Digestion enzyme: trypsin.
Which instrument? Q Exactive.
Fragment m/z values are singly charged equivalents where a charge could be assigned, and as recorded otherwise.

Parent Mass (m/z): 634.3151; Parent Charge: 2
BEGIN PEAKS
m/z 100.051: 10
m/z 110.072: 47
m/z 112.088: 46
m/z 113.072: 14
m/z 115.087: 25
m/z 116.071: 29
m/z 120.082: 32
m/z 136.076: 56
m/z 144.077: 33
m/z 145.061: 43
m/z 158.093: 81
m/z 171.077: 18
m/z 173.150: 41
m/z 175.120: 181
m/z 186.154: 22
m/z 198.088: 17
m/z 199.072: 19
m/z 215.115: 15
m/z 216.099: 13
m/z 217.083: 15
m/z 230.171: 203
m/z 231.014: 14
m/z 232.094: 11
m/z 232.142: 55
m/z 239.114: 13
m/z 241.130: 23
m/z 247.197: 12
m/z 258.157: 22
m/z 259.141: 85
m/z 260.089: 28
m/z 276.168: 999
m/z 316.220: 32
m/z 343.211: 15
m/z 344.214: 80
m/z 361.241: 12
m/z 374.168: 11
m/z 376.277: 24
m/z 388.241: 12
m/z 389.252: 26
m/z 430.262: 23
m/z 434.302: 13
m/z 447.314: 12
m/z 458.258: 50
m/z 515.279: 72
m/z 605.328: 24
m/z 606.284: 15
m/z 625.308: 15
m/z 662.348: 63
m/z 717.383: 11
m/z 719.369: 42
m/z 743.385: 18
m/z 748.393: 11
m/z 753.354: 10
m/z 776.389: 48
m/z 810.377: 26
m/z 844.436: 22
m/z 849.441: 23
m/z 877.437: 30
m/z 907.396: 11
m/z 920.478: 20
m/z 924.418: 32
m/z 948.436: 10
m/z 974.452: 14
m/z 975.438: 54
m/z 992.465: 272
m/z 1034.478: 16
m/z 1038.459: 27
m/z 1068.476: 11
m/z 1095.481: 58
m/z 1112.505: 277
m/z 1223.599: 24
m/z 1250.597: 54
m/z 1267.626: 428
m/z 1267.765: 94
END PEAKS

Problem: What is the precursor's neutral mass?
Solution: (m/z − 1.00728) × 2 = 1266.616 Da.

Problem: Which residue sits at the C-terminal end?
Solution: Arginine, i.e. R.

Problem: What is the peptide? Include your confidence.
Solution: (tmt)-NNGFGGTDTR [99%]

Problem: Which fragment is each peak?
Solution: 112.088 = immonium R-NH3 | 120.082 = immonium F | 158.093 = y(1)-NH3 | 175.120 = y(1) | 198.088 = int. GGT-H2O | 199.072 = int. TD-H2O | 216.099 = int. GGT | 217.083 = int. TD | 230.171 = cleaved tag | 258.157 = y(2)-H2O | 259.141 = y(2)-NH3 | 276.168 = y(2) | 316.220 = a(1) | 344.214 = b(1) | 374.168 = y(3)-NH3 | 430.262 = a(2) | 458.258 = b(2) | 515.279 = b(3) | 606.284 = y(6) | 625.308 = precursor-H2O++ | 662.348 = b(4) | 719.369 = b(5) | 748.393 = a(6) | 753.354 = y(7) | 776.389 = b(6) | 810.377 = y(8) | 849.441 = a(7) | 877.437 = b(7) | 907.396 = y(9)-NH3 | 924.418 = y(9) | 974.452 = b(8)-H2O | 975.438 = b(8)-NH3 | 992.465 = b(8) | 1267.626 = precursor

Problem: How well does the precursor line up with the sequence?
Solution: Theoretical m/z 634.3151; mass error +0.1 ppm.

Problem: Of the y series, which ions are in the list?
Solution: y1, y2, y6, y7, y8 and y9.

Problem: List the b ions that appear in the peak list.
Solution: b1, b2, b3, b4, b5, b6, b7 and b8.

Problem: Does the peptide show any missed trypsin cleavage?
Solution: Missed cleavages: none.